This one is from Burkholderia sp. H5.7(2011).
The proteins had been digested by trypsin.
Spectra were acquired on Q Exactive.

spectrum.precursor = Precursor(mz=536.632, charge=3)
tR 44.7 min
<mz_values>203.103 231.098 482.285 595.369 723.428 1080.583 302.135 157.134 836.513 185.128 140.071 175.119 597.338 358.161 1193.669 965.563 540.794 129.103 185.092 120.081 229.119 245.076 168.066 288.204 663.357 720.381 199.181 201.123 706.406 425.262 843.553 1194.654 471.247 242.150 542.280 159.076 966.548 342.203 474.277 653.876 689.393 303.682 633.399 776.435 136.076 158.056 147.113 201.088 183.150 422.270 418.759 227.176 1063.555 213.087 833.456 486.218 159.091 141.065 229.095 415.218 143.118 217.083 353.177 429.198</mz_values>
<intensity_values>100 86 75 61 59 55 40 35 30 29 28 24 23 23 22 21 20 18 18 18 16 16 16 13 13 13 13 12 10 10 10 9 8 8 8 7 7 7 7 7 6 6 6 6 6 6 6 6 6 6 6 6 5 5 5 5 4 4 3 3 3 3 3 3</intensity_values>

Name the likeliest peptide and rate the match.
TEALLDELQIGHLR [99%]

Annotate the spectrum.
a2 at 203.103; b2 at 231.098; y4 at 482.285; y5 at 595.369; y6 at 723.428; y9 at 1080.583; b3 at 302.135; int(AL-28) at 157.134; y7 at 836.513; int(AL) at 185.128; y1 at 175.119; y10^2 at 597.338; int(LDE) at 358.161; y10 at 1193.669; y8 at 965.563; y9^2 at 540.794; int(LD) at 229.119; int(DE) at 245.076; y2 at 288.204; int(LL-28) at 199.181; int(LD-28) at 201.123; y6-17 at 706.406; y3 at 425.262; int(LLDE) at 471.247; int(LQ) at 242.150; int(LLD) at 342.203; y8-18^2 at 474.277; y11^2 at 653.876; y12^2 at 689.393; int(EA) at 201.088; y7^2 at 418.759; int(LL) at 227.176; y9-17 at 1063.555; b2-18 at 213.087; int(DELQ) at 486.218; b4 at 415.218; int(DE-28) at 217.083

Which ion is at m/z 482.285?
m/z 482.285, ion y4, the last 4 residues (GHLR), charge 1+.

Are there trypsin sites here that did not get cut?
It has none.